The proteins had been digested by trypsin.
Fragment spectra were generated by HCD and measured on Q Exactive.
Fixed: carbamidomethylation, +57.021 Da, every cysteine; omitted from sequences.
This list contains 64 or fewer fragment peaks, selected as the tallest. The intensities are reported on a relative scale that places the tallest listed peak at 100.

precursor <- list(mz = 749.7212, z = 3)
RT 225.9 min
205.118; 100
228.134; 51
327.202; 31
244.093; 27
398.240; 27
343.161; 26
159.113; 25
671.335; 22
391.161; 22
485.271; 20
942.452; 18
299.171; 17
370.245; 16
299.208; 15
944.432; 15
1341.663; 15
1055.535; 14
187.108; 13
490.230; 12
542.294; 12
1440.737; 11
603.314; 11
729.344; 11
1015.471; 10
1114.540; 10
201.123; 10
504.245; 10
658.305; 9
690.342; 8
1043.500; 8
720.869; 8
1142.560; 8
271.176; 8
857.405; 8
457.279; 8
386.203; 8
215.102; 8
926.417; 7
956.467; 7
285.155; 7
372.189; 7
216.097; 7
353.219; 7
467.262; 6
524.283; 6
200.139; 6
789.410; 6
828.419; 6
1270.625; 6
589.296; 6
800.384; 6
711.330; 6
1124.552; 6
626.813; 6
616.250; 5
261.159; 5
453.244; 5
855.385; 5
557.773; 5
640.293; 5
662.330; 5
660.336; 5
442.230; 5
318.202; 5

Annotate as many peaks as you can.
187.11 y2-H2O
200.14 a3
201.12 internal LS
205.12 y2
215.10 internal VD
216.10 internal SQ
228.13 b3
244.09 internal DQ
261.16 internal FL
299.17 internal QAV
299.21 a4
318.20 y3
327.20 b4
343.16 internal VDQ
370.25 a5
386.20 internal SQAV
391.16 internal DQF
398.24 b5
442.23 internal VVDQ
457.28 a6
467.26 b6-H2O
485.27 b6
490.23 internal VDQF
504.25 internal DQFL
524.28 b7-H2O
542.29 b7
690.34 y6-H2O
789.41 y7-H2O
942.45 b11
1055.54 b12
1124.55 b13-H2O
1142.56 b13
1270.63 b14
1341.66 b15
1440.74 b16

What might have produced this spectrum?
GGIVASGPTSDLSQAVVDQFLSV
Confidence in the match: confident, 99%
Alternatives: nothing close

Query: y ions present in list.
y2 and y3.

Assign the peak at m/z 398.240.
At m/z 398.240 the ion is b5, which denotes the first 5 residues (GGIVA), charge 1+.